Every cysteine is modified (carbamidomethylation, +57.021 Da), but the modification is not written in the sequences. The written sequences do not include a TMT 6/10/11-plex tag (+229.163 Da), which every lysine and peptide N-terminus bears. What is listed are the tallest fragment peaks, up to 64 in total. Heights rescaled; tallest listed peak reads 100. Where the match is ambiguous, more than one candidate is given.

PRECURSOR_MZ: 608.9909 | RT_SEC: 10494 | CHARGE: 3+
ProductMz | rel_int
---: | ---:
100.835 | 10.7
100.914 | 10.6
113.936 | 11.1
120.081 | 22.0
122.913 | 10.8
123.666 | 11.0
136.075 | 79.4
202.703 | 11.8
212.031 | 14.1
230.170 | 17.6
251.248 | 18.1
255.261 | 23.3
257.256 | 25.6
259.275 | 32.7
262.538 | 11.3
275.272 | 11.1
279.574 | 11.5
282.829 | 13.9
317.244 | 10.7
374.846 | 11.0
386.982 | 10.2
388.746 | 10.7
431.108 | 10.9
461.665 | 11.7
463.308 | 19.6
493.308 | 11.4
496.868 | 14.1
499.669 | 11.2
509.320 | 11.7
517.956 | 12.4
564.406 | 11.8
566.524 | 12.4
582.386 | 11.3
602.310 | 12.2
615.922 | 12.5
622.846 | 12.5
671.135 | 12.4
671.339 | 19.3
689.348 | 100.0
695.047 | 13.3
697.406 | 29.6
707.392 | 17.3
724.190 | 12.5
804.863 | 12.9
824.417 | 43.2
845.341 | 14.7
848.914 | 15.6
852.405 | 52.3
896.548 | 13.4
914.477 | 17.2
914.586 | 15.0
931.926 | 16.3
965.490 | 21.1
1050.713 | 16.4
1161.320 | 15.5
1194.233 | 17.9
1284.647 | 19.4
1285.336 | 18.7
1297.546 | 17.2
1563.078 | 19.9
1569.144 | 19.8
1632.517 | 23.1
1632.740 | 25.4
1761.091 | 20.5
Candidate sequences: {"EWGSYLYSFSK": "99%"}
Modifications: only the fixed ones | Precursor error: +0.5 ppm | Bond coverage: 6 of 10 | Source protein: BSD domain-containing protein (MGAL_10B012331, A0A8B6DC02) | Protein positions: 89-99 | Measured neutral mass: 1823.951 Da
Fragment ions: {"y2 +SK": 463.31, "y4 +SF": 697.41, "b3 +EWG": 602.31, "b4 +S": 689.35, "b5 +Y": 852.41, "b6 +L": 965.49, "b4-H2O": 671.34, "a5": 824.42, "immonium F": 120.08, "immonium Y": 136.08, "cleaved tag": 230.17}

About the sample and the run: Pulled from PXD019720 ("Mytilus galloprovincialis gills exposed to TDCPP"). The sample was prepared from Mytilus galloprovincialis. Protein cleavage by trypsin. The instrument in this experiment was LTQ Orbitrap Elite.